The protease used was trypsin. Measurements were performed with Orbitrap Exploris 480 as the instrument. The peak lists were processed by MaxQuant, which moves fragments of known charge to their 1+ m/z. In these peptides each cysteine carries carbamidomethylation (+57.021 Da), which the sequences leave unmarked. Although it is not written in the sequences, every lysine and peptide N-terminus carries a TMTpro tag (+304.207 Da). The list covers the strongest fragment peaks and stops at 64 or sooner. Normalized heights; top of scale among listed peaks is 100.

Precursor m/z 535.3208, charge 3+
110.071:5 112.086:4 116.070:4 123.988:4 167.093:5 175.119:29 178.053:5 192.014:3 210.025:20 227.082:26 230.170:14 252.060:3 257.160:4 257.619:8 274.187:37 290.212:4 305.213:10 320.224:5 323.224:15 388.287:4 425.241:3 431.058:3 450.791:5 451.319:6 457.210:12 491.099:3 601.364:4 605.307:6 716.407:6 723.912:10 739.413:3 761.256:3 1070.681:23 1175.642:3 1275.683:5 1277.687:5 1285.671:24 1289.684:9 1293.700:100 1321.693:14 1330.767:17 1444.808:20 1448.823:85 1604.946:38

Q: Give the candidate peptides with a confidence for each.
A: YKVAMEVR
ID confidence: 99%

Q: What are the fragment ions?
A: 112.086 = imm(R-NH3) | 175.119 = y1 | 257.160 = y2-NH3 | 274.187 = y2 | 305.213 = whole tag | 450.791 = b2^2+ | 601.364 = b5^2+ | 605.307 = y5 | 1070.681 = b4 | 1330.767 = b6

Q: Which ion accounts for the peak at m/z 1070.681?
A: The peak at m/z 1070.681 belongs to b4, i.e. the first 4 residues (YKVA), charge 1+.